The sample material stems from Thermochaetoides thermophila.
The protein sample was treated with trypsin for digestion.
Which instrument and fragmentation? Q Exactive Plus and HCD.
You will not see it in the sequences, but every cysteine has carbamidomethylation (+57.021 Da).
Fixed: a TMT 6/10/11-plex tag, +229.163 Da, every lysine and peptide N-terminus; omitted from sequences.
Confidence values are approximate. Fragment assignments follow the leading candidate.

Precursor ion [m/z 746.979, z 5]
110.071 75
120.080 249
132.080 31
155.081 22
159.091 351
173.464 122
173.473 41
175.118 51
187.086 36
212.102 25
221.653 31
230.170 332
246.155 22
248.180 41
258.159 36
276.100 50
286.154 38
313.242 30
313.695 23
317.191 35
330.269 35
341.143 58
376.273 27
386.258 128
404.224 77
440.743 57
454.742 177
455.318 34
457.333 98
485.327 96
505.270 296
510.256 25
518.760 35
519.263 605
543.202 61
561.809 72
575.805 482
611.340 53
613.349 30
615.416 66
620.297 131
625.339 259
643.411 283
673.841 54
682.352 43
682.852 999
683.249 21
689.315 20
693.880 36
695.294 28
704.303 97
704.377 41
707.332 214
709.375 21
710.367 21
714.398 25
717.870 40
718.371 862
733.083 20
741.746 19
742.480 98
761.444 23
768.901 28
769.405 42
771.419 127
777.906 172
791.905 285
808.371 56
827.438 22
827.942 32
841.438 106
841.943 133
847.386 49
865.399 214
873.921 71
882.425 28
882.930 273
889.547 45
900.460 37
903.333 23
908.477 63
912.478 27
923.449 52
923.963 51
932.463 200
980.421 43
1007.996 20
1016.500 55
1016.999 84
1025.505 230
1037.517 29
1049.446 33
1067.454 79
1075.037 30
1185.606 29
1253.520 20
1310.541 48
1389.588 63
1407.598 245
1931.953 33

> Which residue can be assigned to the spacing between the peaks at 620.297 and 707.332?
The interval measures 87.035 and matches serine (S), residue mass 87.032.

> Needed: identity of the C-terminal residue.
Arginine, R.

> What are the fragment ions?
110.07 immonium H, 120.08 immonium F, 155.08 internal-PG, 159.09 immonium W, 175.12 y1, 212.10 internal-PGG, 230.17 whole tag, 246.16 y2, 258.16 internal-VW-CO, 286.15 internal-VW, 317.19 y3, 341.14 internal-PGGE, 404.22 y4, 454.74 b7^2, 455.32 internal-KP, 457.33 internal-VK, 505.27 y5, 510.26 b8-H2O^2, 519.26 b8^2, 543.20 internal-PGGESD, 575.81 b9^2, 613.35 b4, 620.30 y6, 625.34 b10^2, 643.41 internal-WVK, 673.84 b11-H2O^2, 682.85 b11^2, 689.32 y7-H2O, 695.29 y15-H2O^2, 704.30 y15^2, 707.33 y7, 714.40 b5, 718.37 b12^2, 742.48 internal-VWVK, 771.42 b6, 791.91 b13^2, 808.37 y8, 841.44 b14^2, 841.94 b14^2 isotope, 847.39 y9-H2O, 865.40 y9, 873.92 y16-H2O^2, 882.93 y16^2, 908.48 b7, 923.45 y17-H2O^2, 932.46 y17^2, 980.42 y10, 1016.50 y18-H2O^2, 1017.00 y18-NH3^2, 1025.51 y18^2, 1037.52 b8, 1049.45 y11-H2O, 1067.45 y11, 1075.04 y19^2, 1253.52 y13, 1310.54 y14, 1389.59 y15-H2O, 1407.60 y15

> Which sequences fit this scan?
PTANTGHELVDAFVWVKPGGESDGTSDTSAAR
Match probability: 99%

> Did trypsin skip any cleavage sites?
No missed cleavages.

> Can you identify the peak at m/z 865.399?
The identity of the m/z 865.399 peak is y9: the last 9 residues (GTSDTSAAR), charge 1+.